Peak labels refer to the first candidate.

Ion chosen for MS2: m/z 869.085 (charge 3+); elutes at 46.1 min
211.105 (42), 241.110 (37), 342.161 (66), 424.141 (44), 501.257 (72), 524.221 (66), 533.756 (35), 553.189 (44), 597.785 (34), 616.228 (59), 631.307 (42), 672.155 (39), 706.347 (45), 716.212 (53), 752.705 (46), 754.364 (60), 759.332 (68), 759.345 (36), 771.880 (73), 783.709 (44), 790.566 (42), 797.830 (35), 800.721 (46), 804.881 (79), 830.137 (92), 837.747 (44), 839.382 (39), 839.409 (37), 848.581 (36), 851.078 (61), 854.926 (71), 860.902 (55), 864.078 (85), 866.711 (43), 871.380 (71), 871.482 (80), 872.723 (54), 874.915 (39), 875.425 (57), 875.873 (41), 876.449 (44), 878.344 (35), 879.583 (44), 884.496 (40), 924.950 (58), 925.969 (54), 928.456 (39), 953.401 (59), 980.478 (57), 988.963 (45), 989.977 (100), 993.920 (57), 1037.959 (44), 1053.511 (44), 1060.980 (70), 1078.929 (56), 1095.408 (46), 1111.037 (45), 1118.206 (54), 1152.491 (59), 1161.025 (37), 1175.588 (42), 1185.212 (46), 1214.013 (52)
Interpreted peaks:
y(14) 2+	839.409
y(15) 2+ +A	874.915
y(18) 2+ +EEV	1053.511
b(8)	928.456
b(10) 2+ +HE	597.785
b(13) 2+ +LAE	754.364
b(14) 2+ +T	804.881
y(8)-NH3	980.478
b(15)-NH3 2+	860.902
y(15) 2+ iso1	875.425
Sequence: KEELEEVAHELAETEHENTVLR
Match confidence: high
Matched intensity: 15%; Cleavages seen: 6 of 21; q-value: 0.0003

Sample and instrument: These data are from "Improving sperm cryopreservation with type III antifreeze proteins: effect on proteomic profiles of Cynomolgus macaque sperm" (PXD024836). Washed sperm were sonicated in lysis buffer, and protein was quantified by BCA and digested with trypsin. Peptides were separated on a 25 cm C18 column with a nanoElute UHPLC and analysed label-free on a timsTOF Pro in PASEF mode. Protein digestion was performed with trypsin. The mass spectrometer was timsTOF Pro.